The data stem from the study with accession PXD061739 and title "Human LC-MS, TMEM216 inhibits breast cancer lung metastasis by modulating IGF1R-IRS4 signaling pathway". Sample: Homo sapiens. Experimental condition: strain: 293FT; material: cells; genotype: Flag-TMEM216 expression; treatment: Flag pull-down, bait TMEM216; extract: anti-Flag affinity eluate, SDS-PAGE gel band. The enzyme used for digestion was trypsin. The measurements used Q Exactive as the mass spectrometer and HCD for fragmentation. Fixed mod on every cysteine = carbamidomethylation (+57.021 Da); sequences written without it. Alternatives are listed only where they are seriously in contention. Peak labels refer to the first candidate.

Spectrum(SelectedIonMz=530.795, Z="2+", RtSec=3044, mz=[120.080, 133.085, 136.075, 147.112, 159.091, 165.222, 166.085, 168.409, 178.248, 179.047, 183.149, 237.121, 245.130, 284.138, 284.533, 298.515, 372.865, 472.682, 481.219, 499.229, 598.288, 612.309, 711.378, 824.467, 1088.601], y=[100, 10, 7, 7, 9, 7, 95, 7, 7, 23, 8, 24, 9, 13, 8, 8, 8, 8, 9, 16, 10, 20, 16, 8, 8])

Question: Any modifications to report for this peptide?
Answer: Negative.

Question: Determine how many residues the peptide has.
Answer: Length: 9 residues.

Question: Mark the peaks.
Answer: [(166.085, "y1 +F"), (237.121, "y2 +A"), (612.309, "b5"), (711.378, "b6 +V"), (824.467, "b7 +L"), (183.149, "a2"), (284.138, "int. PW"), (499.229, "int. PWSQ"), (120.080, "Imm-F"), (159.091, "Imm-W")]

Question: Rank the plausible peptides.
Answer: LPWSQVLAF
Est. probability: 99%

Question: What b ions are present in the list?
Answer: b5, b6 and b7.